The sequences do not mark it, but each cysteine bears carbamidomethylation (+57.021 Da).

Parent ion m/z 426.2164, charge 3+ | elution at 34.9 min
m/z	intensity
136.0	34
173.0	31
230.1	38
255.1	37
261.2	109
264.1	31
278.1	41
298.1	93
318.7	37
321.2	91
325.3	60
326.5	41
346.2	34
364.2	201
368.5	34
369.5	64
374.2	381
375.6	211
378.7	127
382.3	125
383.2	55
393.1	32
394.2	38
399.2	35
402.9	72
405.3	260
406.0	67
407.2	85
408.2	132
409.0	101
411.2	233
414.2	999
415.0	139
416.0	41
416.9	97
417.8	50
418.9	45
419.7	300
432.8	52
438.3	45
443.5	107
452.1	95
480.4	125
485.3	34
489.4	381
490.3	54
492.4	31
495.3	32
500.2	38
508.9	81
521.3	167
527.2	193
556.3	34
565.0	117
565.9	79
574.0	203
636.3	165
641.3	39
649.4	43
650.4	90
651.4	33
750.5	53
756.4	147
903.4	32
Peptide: EM(+15.99)PM(+15.99)QTLVPAK
ID confidence: 60%
Competing matches: EMP(+15.99)M(+15.99)QTLVPAK (10%); another sequence or form (30%)
Precursor neutral mass: 1275.627 Da
Annotation, taking the likeliest candidate: y(4) = 414.2 | y(5) = 527.2 | y(5)²⁺ = 264.1 | y(7) = 756.4 | y(7)²⁺ = 378.7 | y(8) = 903.4 | y(8)²⁺ = 452.1 | b(3) = 374.2 | b(4)²⁺ = 261.2 | b(5)²⁺ = 325.3 | b(6)²⁺ = 375.6 | y(3)-NH3 = 298.1 | b(9)-H2O²⁺ or b(4) = 521.3

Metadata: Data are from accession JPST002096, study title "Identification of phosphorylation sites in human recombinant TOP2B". The sample material stems from Homo sapiens. Sample details: strain: HEK293 (protein source); material: recombinant deubiquitinated TOP2B protein, gel band; method: nano C18 LC-MS/MS, LTQ-Orbitrap Velos Pro, CID top-10. The digesting enzyme was trypsin. Fragmentation type: CID. MS2 resolution: low (0.5 m/z tolerance).